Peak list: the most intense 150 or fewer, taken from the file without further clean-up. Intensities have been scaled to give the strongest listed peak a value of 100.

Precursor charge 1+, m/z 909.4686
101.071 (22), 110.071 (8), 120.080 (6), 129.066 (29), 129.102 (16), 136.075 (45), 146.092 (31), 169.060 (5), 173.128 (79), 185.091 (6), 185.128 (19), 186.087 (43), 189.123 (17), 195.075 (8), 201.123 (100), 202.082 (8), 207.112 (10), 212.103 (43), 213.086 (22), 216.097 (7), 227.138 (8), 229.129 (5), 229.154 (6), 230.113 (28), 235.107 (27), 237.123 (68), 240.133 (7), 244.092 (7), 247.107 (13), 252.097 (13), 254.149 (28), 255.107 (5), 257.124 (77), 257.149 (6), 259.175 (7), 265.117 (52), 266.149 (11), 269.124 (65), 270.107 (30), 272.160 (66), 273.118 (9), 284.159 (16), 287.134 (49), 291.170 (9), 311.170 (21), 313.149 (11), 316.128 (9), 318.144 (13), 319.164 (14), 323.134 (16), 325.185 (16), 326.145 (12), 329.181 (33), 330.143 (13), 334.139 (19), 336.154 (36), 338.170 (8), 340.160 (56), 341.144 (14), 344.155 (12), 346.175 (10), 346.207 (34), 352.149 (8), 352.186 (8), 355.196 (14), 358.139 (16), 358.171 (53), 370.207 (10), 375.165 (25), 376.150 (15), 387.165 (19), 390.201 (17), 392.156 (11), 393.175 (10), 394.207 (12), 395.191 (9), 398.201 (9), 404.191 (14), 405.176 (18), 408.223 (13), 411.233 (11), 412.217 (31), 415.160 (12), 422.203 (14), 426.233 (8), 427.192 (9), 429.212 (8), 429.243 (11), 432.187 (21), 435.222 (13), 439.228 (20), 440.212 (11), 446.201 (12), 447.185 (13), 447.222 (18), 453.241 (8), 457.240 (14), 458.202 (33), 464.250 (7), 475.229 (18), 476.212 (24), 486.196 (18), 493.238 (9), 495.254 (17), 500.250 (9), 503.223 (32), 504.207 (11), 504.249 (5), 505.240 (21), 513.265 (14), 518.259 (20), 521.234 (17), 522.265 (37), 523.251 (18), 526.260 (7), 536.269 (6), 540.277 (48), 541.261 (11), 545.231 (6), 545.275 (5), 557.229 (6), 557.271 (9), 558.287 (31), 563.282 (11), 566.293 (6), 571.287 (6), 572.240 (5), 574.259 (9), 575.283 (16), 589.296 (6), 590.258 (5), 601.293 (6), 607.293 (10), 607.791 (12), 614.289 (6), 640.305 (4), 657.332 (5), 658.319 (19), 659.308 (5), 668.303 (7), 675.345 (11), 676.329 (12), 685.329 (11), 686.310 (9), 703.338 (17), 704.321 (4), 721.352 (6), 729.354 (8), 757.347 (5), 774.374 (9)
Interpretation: SLAGQTYAV
How sure: 99%
Alternative assignments: none close
Modifications: none
Formula: C40H64N10O14
Calculated monoisotopic mass: 908.4603 Da
Error: +1.1 ppm
Intensity explained: 35%
Backbone bonds with an ion: 6 of 8
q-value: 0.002
Precursor neutral mass: 908.461 Da
Order not shown by the fragments: S1-L2, A8-V9
Interpreted peaks:
- y2+, 189.123
- y3+, 352.186
- b2+, 201.123
- b3+, 272.160
- b4+, 329.181
- b5+, 457.240
- b6+, 558.287
- b7+, 721.352
- y4-H2O+, 435.222
- y5-H2O+, 563.282
- b4-H2O+, 311.170
- b5-H2O+, 439.228
- b5-NH3+, 440.212
- b6-H2O+, 540.277
- b6-NH3+, 541.261
- b7-H2O+, 703.338
- b7-NH3+, 704.321
- b8-H2O+, 774.374
- a2+, 173.128
- a5+, 429.243
- int AGQ, 257.124
- int GQT-H2O, 269.124
- int GQT, 287.134
- int TYA-H2O, 318.144
- int TYA, 336.154
- int AGQT, 358.171
- int LAGQ, 370.207
- int QTY-H2O, 375.165
- int QTY, 393.175
- immonium Q, 101.071
- immonium Y, 136.075

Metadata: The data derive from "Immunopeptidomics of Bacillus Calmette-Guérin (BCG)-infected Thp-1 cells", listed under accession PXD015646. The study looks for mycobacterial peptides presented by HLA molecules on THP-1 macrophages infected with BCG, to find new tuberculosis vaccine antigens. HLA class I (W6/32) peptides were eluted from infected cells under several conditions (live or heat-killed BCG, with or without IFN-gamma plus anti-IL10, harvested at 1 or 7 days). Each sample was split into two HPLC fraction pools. Sample conditions: organism: Homo sapiens infected with Mycobacterium bovis BCG; strain: THP-1; material: macrophage-like cells (PMA-differentiated); treatment: infection with BCG-GFP; extract: HLA class I-bound peptides (W6/32 immunoprecipitation); fraction: pooled even HPLC fractions. The workflow contained no protease digestion step. Analysis was carried out on Orbitrap Fusion Lumos.